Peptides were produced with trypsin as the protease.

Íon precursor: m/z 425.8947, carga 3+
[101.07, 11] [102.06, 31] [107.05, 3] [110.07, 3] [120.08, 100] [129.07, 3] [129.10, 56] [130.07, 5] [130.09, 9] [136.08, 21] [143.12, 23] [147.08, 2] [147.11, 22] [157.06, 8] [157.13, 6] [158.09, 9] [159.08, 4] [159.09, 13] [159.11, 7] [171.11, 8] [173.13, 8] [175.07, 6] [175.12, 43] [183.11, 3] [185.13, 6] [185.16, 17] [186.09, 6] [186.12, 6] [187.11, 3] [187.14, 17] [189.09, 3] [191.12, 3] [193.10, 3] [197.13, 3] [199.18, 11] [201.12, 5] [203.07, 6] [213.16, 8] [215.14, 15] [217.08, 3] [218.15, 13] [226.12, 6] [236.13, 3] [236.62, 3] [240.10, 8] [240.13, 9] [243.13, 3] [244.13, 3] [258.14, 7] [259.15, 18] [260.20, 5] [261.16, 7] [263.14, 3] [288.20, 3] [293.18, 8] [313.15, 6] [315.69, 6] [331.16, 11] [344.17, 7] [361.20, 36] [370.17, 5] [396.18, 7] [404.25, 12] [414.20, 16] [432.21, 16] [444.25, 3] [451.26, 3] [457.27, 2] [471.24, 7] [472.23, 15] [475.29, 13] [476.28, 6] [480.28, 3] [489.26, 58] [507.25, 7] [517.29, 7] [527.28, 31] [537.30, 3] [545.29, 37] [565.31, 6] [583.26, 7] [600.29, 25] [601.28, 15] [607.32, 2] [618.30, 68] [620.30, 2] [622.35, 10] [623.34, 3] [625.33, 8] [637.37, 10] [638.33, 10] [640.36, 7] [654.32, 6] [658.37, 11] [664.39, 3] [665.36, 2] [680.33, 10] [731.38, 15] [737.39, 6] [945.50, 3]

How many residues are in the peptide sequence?
10 residues in total.

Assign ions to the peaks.
175.12	y1
361.20	y2
489.26	y3
618.30	y4
731.38	y5
945.50	y7
537.30	y8²⁺
203.07	b2
331.16	b3
432.21	b4
545.29	b5
658.37	b6
158.09	y1-NH3
344.17	y2-NH3
471.24	y3-H2O
472.23	y3-NH3
236.62	y3-NH3²⁺
600.29	y4-H2O
313.15	b3-H2O
414.20	b4-H2O
527.28	b5-H2O
640.36	b6-H2O
175.07	a2
517.29	a5
101.07	imm(Q)
102.06	imm(E)
159.09	imm(W)

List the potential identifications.
SDKTILEQWR
Estimated probability: 99%

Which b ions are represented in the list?
b2, b3, b4, b5 and b6.

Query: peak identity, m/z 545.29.
m/z 545.29 is labelled b5, which refers to the first 5 residues (SDKTI), charge 1+.

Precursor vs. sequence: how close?
The expected m/z is 425.8946, making the error +0.3 ppm.